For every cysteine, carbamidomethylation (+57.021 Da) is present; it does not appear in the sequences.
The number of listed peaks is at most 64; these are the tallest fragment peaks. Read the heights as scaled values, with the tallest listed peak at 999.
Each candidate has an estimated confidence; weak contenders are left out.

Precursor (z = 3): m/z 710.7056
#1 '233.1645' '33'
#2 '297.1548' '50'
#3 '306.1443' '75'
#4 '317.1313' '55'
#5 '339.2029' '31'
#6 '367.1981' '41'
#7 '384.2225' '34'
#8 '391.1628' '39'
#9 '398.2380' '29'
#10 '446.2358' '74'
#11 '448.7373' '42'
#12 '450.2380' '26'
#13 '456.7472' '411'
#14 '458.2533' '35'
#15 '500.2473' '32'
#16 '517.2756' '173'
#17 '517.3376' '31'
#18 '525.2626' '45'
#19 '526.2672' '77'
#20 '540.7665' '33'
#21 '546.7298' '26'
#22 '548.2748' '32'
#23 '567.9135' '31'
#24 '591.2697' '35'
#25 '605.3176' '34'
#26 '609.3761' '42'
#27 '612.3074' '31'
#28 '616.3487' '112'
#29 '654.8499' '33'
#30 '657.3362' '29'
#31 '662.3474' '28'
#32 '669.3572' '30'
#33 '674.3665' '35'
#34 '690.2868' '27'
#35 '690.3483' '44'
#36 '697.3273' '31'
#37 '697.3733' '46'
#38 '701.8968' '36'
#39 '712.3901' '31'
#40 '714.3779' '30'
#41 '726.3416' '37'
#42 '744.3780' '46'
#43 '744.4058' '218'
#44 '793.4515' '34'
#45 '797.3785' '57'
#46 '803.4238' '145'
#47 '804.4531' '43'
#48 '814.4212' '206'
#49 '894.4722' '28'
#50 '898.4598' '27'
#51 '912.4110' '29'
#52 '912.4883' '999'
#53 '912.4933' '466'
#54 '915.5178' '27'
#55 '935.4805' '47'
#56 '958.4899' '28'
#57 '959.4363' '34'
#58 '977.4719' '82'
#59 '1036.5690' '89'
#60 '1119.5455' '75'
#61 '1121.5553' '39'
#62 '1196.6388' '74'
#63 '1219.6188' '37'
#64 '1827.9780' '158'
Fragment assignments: 446.2358 is y4, 517.2756 is y5 +A, 616.3487 is y6 +V, 744.4058 is y7 +Q, 912.4883 is y9 +PA, 456.7472 is y9(2+), 1196.6388 is y12 +NAV, 306.1443 is b3 +AAY, 591.2697 is b6 +PST, 690.3483 is b7 +V, 803.4238 is b8 +L, 1119.5455 is b11 +MNA, 500.2473 is y5-NH3, 894.4722 is y9-H2O, 662.3474 is a7, 297.1548 is internal-PAQ, 339.2029 is internal-AVPA
Likeliest peptide: AAYPSTVLMNAVPAQVAGVDR (0.99)
PTMs: none | Chemical formula: C93H152N26O29S | Matched intensity: 51% | Cleavages seen: 11 of 20 | Organism: Caulobacter vibrioides | Neutral mass: 2129.095 Da | Order taken from the database: A1-Y3, P4-T6, N10-A11, P13-A14, G18-R21

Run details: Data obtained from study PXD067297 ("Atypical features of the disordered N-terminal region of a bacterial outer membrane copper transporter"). The origin of the sample is Caulobacter vibrioides NA1000. Peptides were generated by digestion with trypsin. The experiment used timsTOF Pro as its mass spectrometer.